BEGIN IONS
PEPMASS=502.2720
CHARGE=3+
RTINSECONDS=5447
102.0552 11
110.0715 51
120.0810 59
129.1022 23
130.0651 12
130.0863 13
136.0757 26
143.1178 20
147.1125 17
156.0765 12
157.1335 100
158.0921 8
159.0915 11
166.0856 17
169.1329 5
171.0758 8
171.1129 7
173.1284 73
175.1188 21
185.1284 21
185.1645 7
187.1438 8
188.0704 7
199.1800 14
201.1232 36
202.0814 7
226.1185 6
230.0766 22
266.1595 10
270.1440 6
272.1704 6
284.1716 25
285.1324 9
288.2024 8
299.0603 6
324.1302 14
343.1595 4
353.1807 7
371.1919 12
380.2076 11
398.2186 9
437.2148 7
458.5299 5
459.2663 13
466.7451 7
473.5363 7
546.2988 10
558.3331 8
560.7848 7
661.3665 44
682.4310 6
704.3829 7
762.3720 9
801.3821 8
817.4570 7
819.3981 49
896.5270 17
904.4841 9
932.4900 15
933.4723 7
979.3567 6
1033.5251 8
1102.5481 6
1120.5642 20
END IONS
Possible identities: {"AISISTLGTDYVHK": "secure"}
Modifications: none | Formula: C67H109N17O22 | Calculated monoisotopic mass: 1503.7933 Da | Error: +0.6 ppm | Matched intensity: 41% | From protein: Glutaminase liver isoform, mitochondrial (GLS2, Q9UI32) | Location: 227-240 | Residues whose order the peaks leave open: A1-I2, S3-I4, T9-D10, Y11-V12
Assignments: 147.1125 = y1 | 284.1716 = y2 | 546.2988 = y4 | 762.3720 = y6 | 819.3981 = y7 | 932.4900 = y8 | 466.7451 = y8++ | 1033.5251 = y9 | 1120.5642 = y10 | 560.7848 = y10++ | 185.1284 = b2 | 129.1022 = y1-H2O | 130.0863 = y1-NH3 | 266.1595 = y2-H2O | 801.3821 = y7-H2O | 1102.5481 = y10-H2O | 157.1335 = a2 | 110.0715 = imm(H) | 136.0757 = imm(Y)

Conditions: The analysed material came from Homo sapiens. MS/MS fragmentation: HCD.